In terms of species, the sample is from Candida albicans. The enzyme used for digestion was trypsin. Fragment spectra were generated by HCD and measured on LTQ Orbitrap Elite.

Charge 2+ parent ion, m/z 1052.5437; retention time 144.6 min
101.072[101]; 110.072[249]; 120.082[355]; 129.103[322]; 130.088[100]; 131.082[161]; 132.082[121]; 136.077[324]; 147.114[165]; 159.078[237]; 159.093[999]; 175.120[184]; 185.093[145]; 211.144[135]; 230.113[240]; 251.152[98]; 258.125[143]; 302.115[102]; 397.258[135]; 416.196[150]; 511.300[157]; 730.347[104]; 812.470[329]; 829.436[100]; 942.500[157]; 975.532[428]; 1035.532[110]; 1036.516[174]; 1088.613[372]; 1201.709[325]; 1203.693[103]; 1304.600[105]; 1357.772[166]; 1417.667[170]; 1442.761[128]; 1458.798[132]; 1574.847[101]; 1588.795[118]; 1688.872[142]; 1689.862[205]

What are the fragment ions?
147.114 (y1 +K), 397.258 (y3 +HI), 511.300 (y4 +N), 812.470 (y7 +STL), 975.532 (y8 +Y), 1088.613 (y9 +L), 1201.709 (y10 +L), 1357.772 (y12 +GV), 1688.872 (y15 +DDT), 159.078 (b2 +SA), 230.113 (b3 +A), 416.196 (b4 +W), 129.103 (y1-H2O), 130.088 (y1-NH3), 131.082 (a2), 251.152 (internal-HI), 258.125 (internal-AW), 302.115 (internal-WD), 110.072 (imm(H)), 136.077 (imm(Y)), 159.093 (imm(W)), 1689.862 (y15 13C)

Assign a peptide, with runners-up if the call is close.
SAAWDDTGVLLYSTLNHIK, probability 99%

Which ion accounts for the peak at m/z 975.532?
At m/z 975.532: y8, corresponding to the last 8 residues (YSTLNHIK), charge 1+.